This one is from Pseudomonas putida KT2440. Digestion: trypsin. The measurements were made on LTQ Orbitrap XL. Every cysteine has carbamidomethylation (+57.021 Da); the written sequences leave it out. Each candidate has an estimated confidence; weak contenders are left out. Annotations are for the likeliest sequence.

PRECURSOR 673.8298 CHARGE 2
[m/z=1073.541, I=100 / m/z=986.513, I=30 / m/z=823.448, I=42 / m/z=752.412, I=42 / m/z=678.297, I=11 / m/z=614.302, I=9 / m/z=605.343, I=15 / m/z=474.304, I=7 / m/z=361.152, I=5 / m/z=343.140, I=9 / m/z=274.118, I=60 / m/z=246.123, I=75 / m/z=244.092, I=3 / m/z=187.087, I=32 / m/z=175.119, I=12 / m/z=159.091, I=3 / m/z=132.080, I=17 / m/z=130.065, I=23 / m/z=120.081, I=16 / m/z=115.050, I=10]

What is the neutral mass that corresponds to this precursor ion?
M = (m/z − 1.00728) × 2 = 1345.645 Da.

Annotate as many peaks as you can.
| m/z | ion |
|---|---|
| 120.081 | immonium F |
| 159.091 | immonium W |
| 175.119 | y_1+ |
| 246.123 | a_2+ |
| 274.118 | b_2+ |
| 343.140 | b_3-H2O+ |
| 361.152 | b_3+ |
| 474.304 | y_4+ |
| 605.343 | y_5+ |
| 752.412 | y_6+ |
| 823.448 | y_7+ |
| 986.513 | y_8+ |
| 1073.541 | y_9+ |

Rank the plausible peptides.
SWSYAFMSLVR (99%)